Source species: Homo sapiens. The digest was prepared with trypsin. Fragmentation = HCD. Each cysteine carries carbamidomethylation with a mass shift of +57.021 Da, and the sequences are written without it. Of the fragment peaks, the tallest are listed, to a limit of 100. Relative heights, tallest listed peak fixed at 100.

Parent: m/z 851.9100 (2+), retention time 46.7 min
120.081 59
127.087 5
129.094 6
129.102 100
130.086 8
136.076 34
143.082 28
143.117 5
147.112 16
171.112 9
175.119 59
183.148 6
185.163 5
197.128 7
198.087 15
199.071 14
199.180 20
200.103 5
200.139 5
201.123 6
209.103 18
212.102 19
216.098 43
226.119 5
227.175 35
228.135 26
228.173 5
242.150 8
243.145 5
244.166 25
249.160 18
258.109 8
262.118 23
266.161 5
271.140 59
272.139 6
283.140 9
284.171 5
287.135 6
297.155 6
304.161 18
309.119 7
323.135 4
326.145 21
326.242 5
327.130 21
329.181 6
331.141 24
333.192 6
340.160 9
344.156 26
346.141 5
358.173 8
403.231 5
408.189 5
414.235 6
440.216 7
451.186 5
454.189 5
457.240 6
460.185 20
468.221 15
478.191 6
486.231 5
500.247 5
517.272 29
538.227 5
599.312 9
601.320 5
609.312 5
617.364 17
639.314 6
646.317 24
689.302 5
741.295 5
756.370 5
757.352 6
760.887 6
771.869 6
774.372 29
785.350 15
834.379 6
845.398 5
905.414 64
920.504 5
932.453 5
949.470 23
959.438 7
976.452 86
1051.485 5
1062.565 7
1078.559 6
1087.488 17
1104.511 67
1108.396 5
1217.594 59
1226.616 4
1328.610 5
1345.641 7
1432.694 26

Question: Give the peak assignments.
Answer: y1 +R = 175.119; y2 +E = 304.161; y3 +V = 403.231; y4 +N = 517.272; y5 +E = 646.317; y6 +Q = 774.372; y7 +M = 905.414; y8 +A = 976.452; y9 +Q = 1104.511; y10 +L = 1217.594; y11 +Q = 1345.641; y12 +S = 1432.694; b1 +(carb)-V = 143.082; b2 +Q = 271.140; b3 +S = 358.173; b4 +Q = 486.231; b5 +L = 599.312; y2-NH3 = 287.135; y4-NH3 = 500.247; y6-H2O = 756.370; y6-NH3 = 757.352; y9-NH3 = 1087.488; y13-H2O^2 = 771.869; b3-H2O = 340.160; b4-H2O = 468.221; a2 = 243.145; QS-H2O internal = 198.087; QA internal = 200.103; QS internal = 216.098; QL internal = 242.150; QE internal = 258.109; QSQ-H2O internal = 326.145; SQL internal = 329.181; QAM internal = 331.141; QSQ internal = 344.156; QSQL internal = 457.240; AMQE internal = 460.185

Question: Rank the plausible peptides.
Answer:
#1 (carb)-VQSQLQAMQENVER: very strong

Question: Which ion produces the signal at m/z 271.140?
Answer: m/z 271.140: b2, the first 2 residues (VQ), charge 1+.

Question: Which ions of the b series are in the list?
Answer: b1, b2, b3, b4 and b5.

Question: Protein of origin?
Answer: Laminin subunit alpha-5 (LAMA5, O15230), residues 2646 to 2659.